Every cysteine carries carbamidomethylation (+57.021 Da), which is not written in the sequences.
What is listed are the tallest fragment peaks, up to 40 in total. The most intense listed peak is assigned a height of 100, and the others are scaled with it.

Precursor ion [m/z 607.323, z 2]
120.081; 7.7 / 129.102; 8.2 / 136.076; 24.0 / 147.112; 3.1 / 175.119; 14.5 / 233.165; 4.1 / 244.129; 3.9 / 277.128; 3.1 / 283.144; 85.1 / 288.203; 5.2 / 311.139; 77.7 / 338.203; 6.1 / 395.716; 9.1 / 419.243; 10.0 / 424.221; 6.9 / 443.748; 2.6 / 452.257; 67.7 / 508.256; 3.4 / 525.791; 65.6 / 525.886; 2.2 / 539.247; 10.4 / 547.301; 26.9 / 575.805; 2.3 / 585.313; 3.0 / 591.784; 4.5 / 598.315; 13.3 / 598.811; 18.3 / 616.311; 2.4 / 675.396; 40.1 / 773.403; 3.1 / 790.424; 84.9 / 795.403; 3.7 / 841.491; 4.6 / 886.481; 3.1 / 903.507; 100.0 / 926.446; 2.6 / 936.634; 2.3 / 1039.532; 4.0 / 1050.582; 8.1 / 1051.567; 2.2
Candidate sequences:
* YFIDKQMLR, probability 0.99
Calculated mass: 1212.6325 Da | Share of listed intensity explained: 94% | Observed mass: 1212.631 Da | Stretches of unproven order: none
Fragment matches: 120.081 [F immonium], 136.076 [Y immonium], 175.119 [y1], 244.129 [DK internal], 283.144 [a2], 288.203 [y2], 311.139 [b2], 338.203 [y5^2], 395.716 [y6^2], 419.243 [y3], 424.221 [b3], 443.748 [y7-NH3^2], 452.257 [y7^2], 525.791 [y8^2], 539.247 [b4], 547.301 [y4], 598.315 [precursor-H2O^2], 598.811 [precursor-NH3^2], 675.396 [y5], 773.403 [y6-NH3], 790.424 [y6], 795.403 [b6], 886.481 [y7-NH3], 903.507 [y7], 926.446 [b7], 1039.532 [b8], 1050.582 [y8]

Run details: Sample conditions: run type: standard. Acquired with HCD fragmentation. Sample: chemically synthesised peptides.